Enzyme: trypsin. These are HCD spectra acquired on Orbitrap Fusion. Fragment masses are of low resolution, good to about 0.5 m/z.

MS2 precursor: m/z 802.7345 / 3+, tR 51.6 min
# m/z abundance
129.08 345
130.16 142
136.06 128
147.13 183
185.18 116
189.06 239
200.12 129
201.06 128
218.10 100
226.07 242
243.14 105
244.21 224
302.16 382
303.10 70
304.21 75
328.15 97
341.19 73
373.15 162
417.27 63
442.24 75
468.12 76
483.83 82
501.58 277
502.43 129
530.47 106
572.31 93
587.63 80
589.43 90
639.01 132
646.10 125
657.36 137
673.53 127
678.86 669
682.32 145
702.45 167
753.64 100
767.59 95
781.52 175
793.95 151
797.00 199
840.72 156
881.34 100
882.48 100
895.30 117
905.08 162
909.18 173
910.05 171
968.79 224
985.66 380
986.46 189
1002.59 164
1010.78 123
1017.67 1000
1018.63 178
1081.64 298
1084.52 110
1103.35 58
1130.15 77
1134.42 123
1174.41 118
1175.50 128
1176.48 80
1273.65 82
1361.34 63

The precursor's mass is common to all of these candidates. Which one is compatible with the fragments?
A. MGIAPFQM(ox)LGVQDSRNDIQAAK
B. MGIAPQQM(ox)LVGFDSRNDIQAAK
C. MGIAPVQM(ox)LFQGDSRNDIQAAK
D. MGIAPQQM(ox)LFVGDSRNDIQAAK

MGIAPQQM(ox)LFVGDSRNDIQAAK (D). Counting the matched b and y ions gives 14 for A, 17 for B, 16 for C and 20 for D.

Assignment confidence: 99%
Identified fragments: y1 = 147.13 | y2 = 218.10 | y4 = 417.27 | y5 = 530.47 | y9 = 1002.59 | y11++ = 587.63 | y12 = 1273.65 | y14++ = 767.59 | y16++ = 905.08 | y18++ = 1017.67 | y18+++ = 678.86 | b2 = 189.06 | b3 = 302.16 | b4 = 373.15 | b16++ = 881.34 | y1-H2O = 129.08 | y2-H2O = 200.12 | a5 = 442.24 | parent-H2O+++ = 797.00